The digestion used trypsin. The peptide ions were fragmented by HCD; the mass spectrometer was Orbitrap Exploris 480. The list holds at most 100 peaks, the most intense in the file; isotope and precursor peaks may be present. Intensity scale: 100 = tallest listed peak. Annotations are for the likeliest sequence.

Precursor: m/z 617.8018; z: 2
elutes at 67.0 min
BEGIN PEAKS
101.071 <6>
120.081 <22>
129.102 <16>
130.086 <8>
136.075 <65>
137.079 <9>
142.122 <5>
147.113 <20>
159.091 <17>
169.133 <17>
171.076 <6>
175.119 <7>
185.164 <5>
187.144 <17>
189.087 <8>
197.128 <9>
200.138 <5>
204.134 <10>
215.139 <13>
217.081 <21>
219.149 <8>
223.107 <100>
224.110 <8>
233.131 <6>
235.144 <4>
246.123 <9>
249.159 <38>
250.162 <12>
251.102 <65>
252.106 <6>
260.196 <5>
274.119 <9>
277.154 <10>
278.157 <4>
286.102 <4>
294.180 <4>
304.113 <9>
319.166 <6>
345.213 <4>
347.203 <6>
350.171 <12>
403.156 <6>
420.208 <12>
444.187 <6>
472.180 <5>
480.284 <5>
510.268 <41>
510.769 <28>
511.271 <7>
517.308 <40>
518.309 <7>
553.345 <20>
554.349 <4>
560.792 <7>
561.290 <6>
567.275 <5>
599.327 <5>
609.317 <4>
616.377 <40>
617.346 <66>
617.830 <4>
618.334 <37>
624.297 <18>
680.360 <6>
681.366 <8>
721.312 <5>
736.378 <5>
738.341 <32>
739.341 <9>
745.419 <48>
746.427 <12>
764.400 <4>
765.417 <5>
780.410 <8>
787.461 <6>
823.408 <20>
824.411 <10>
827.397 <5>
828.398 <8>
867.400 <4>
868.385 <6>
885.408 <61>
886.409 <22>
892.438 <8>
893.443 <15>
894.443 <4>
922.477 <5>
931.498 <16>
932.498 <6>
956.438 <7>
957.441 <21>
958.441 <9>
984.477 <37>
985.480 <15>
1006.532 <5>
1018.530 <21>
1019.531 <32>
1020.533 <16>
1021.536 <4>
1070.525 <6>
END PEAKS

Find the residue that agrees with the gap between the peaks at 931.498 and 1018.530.
With a residue mass of 87.032, serine (S) matches the gap of 87.032.

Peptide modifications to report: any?
No modifications to list.

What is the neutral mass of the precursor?
Subtract 1.00728 from the m/z and multiply the result by 2: 1233.589 Da.

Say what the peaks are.
175.119 y1, 347.203 y3, 517.308 y5, 745.419 y7, 931.498 y8, 1018.530 y9, 217.081 b2, 304.113 b3, 286.102 b3-H2O, 472.180 b4-H2O, 189.087 a2, 159.091 imm(W), 518.309 y5 iso1, 746.427 y7 iso1, 932.498 y8 iso1

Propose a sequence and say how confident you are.
TDSWEVGLTAR (good)
Likely co-fragmented peptide: YLEM(+15.99)AEGYIK (2+), giving 147.113 y1, 260.196 y2, 277.154 b2, 480.284 y4, 680.360 y6, 827.397 y7, 956.438 y8